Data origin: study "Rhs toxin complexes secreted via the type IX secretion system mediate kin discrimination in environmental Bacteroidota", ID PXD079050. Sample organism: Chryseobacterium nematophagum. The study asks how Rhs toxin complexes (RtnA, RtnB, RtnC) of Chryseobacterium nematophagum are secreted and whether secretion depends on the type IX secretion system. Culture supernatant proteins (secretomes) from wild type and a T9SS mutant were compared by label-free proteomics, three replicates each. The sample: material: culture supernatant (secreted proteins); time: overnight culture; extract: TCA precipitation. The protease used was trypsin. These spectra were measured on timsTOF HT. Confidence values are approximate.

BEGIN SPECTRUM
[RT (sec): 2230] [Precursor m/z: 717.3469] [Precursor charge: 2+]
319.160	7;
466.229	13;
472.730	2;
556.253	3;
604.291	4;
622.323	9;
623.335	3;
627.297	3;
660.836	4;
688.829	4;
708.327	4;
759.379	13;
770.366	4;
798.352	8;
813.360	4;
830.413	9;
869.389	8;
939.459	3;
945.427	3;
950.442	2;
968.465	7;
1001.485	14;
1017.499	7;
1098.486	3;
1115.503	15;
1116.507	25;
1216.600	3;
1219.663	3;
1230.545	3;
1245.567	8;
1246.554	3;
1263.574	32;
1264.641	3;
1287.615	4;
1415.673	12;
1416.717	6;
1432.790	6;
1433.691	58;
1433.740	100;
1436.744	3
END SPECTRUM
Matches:
  GIFDGNAHGVFN(deam)GK [almost certain, 98%]
Modified residues: deamidation on N12
Mass error: +4.0 ppm
Intensity explained: 39%
Protein match: Fe-S cluster assembly protein SufD (sufD, A0A3M7LH30)
Neutral mass: 1432.679 Da
Order not shown by the fragments: G13-K14
Ions assigned:
mz,ion
319.160,y3
466.229,y4
472.730,y9^2+
622.323,y6
688.829,y13^2+
708.327,prec-H2O^2+
759.379,y7
830.413,y8
869.389,b9
950.442,b10-H2O
968.465,b10
1001.485,y10
1098.486,b11-NH3
1116.507,y11
1230.545,b12
1245.567,y12-H2O
1246.554,y12-NH3
1263.574,y12